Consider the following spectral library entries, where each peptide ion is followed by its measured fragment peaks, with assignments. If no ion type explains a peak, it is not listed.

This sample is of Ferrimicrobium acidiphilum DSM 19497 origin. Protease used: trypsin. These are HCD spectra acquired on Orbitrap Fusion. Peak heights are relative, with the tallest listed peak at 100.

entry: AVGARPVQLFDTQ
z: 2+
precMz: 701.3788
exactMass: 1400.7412
peak_list:
  1154.63: 100  # b11
  1039.61: 96  # b10
  779.46: 69  # b8
  892.54: 64  # b9
  147.08: 55  # y1
  248.12: 45  # y2
  1255.68: 35  # b12
  345.14: 25  # y3-18
  1011.61: 24  # a10
  651.39: 22  # b7
  143.12: 21  # a2
  864.55: 20  # a9
  130.05: 19  # y1-17
  492.21: 15  # y4-18
Chance of being right: 0.99

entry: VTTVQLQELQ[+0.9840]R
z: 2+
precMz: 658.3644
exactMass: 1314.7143
peak_list:
  915.49: 100  # y7
  787.43: 49  # y6
  1115.61: 48  # y9
  284.16: 36  # b3-18
  674.35: 28  # y5
  1014.57: 21  # y8
  173.13: 20  # a2
  201.12: 18  # b2
  546.29: 17  # y4
  549.30: 15  # y9-18^2+
  383.23: 11  # b4-18
  1098.58: 10  # y9-17
  558.31: 10  # y9^2+
  898.47: 9  # y7-17
  329.18: 8  # internal TVQ
  549.80: 8  # y9-17^2+
  449.25: 8  # y7-18^2+
  183.11: 8  # b2-18
  417.25: 7  # y3
  304.16: 7  # y2
  897.48: 6  # y7-18
  529.30: 6  # b5
  175.12: 6  # y1
  649.86: 6  # precursor-17^2+
  458.25: 5  # y7^2+
  507.78: 4  # y8^2+
Chance of being right: 0.99